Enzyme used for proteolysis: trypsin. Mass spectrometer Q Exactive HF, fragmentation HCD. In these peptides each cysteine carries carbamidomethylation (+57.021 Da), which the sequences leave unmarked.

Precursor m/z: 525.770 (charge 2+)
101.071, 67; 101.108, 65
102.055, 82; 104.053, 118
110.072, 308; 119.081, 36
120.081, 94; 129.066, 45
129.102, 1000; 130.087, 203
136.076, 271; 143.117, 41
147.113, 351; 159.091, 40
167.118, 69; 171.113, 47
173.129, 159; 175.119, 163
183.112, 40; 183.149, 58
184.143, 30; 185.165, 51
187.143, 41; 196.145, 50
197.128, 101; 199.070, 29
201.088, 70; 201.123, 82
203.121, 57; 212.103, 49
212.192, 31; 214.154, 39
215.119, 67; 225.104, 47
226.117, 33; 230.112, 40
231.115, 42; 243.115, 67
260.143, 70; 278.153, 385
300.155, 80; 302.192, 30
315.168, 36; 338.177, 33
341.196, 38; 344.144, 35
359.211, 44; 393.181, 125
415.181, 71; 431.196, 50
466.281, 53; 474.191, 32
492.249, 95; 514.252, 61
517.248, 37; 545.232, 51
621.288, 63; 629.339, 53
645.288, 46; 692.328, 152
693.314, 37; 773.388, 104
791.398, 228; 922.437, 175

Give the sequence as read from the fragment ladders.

The neutral mass calculated from the precursor m/z 525.770 and charge 2+ is 1049.525 Da.

Start at 19.018 (water plus a proton) and follow the y series from the C-terminus:
y1 147.113: +128.095 = K
y2 278.153: +131.040 = M
y3 393.181: +115.028 = D
y4 492.249: +99.068 = V
y5 621.288: +129.039 = E
y6 692.328: +71.040 = A
y7 791.398: +99.070 = V
y8 922.437: +131.039 = M
Gap between the last y ion and the whole peptide (MH+): 128.10 = K

The b-ion series, read from the N-terminus, with a start of 1.007 (one proton):
b2 260.143: +259.136 = tentatively K + M, order unknown
b3 359.211: +99.068 = V
b(n) 773.388: +414.177 = residues not identified by this step
From the end of the b ladder to the whole peptide (MH+, less water): 259.13 = tentatively K + M, order unknown

The peptide in the match is KMVAEVDMK, at 1049.525 Da by calculation.

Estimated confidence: high
Peak identities: y1+ +K at 147.113; y2+ +M at 278.153; y3+ +D at 393.181; y4+ +V at 492.249; y5+ +E at 621.288; y6+ +A at 692.328; y7+ +V at 791.398; y8+ +M at 922.437; b2+ +KM at 260.143; b3+ +V at 359.211; b7+ at 773.388; y1-H2O+ at 129.102; y1-NH3+ at 130.087; b2-NH3+ at 243.115; a1+ at 101.108; int. VAE at 300.155; int. EVD at 344.144; int. AEVD at 415.181; int. MVAE at 431.196; immonium E at 102.055; immonium M at 104.053